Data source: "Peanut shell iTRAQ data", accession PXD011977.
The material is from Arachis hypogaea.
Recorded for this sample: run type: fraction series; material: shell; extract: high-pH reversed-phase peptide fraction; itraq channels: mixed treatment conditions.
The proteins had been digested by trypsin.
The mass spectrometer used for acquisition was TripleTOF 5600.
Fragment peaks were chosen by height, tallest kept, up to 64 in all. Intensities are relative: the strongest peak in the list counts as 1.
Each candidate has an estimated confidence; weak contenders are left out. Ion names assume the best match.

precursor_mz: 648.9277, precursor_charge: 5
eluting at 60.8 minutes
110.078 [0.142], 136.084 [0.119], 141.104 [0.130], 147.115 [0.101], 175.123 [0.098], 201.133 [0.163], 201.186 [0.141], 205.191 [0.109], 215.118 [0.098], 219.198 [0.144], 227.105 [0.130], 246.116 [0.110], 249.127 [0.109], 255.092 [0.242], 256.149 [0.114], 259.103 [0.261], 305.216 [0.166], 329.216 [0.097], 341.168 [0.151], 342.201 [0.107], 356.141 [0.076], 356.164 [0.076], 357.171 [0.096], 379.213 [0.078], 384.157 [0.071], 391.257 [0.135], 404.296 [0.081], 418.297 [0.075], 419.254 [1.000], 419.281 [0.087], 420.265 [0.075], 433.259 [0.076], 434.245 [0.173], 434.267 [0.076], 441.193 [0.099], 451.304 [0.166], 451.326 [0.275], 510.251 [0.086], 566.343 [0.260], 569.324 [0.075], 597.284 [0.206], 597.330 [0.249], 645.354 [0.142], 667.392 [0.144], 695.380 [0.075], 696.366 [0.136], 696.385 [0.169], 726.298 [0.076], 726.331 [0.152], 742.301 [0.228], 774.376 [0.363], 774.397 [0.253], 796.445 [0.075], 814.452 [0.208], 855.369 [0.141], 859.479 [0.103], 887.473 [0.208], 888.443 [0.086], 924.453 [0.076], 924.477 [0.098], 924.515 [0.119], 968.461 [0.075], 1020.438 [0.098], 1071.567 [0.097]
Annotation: b1 (419.254), y1 (451.326), y2 (566.343), b4 (774.397), y4 (814.452), b5 (887.473), y3 (667.392), b3 (645.354), a1 (391.257), internal-DII (342.201), a5 (859.479), y4-H2O (796.445)
Proposed sequence: [iTRAQ8plex]-NPEEIPWGSAGADIIVESTGVFTDK[iTRAQ8plex]
Match confidence: 90%
Other candidates: -
PTMs: an iTRAQ 8-plex tag on the N-terminus and an iTRAQ 8-plex tag on K25; Calculated monoisotopic mass: 3239.6811 Da; Error: -24.4 ppm; Explained intensity: 31%; Cleavages seen: 8 of 24; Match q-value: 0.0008; Measured neutral mass: 3239.602 Da